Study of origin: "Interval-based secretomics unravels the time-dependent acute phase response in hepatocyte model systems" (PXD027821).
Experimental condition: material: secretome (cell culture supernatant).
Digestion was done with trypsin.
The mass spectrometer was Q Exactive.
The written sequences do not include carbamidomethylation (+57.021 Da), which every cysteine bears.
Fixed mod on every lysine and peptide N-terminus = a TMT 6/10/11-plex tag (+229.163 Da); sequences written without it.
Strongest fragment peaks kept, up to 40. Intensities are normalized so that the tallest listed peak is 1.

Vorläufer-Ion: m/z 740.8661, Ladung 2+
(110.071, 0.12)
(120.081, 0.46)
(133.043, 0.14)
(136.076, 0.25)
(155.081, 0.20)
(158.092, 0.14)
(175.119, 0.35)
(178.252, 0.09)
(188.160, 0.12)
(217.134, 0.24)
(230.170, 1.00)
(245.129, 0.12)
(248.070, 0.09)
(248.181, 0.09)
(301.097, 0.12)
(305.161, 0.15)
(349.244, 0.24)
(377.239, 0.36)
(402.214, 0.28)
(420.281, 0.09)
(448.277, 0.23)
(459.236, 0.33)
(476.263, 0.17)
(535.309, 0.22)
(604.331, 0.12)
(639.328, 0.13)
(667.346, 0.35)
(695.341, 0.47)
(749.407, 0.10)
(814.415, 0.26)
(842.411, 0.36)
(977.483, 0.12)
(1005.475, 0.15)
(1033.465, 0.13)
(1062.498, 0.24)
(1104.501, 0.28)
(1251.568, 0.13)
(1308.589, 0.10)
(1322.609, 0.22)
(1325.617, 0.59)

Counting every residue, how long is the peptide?
Residues: 10.

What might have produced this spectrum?
FASCFYGPFR
Match confidence: 0.99

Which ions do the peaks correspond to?
120.081 immonium F, 133.043 immonium C(cam), 136.076 immonium Y, 155.081 int(GP), 158.092 y1-17, 175.119 y1, 217.134 int(PF-28), 230.170 whole tag, 245.129 int(PF), 248.070 int(SC), 305.161 y2-17, 349.244 a1, 377.239 b1, 402.214 y3-17, 420.281 a2, 448.277 b2, 459.236 y4-17, 476.263 y4, 535.309 b3, 639.328 y5, 667.346 a4, 695.341 b4, 814.415 a5, 842.411 b5, 977.483 a6, 1005.475 b6, 1033.465 y8, 1062.498 b7, 1104.501 y9